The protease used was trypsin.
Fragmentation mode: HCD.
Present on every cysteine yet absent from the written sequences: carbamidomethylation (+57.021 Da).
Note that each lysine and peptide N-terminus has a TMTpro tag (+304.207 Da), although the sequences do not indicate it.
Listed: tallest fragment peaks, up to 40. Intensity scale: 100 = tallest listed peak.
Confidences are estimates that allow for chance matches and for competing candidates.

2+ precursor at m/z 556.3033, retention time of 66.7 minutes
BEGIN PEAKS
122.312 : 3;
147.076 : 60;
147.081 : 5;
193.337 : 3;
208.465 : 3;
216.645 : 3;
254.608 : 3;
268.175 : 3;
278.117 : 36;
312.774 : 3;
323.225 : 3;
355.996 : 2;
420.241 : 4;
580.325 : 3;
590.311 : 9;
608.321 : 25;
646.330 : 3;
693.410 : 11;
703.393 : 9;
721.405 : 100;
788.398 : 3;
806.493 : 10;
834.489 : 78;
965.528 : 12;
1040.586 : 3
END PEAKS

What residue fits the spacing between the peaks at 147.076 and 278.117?
The residue mass of methionine (M) is 131.040, which matches the gap of 131.041.

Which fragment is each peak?
721.405 b4+; 834.489 b5+; 147.076 y1+; 278.117 y2+; 608.321 b3+; 965.528 b6+; 693.410 a4+; 806.493 a5+; 703.393 b4-H2O+; 590.311 b3-H2O+; 420.241 b1+; 580.325 a3+

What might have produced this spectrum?
* DSTLIMQ (confidence 0.98)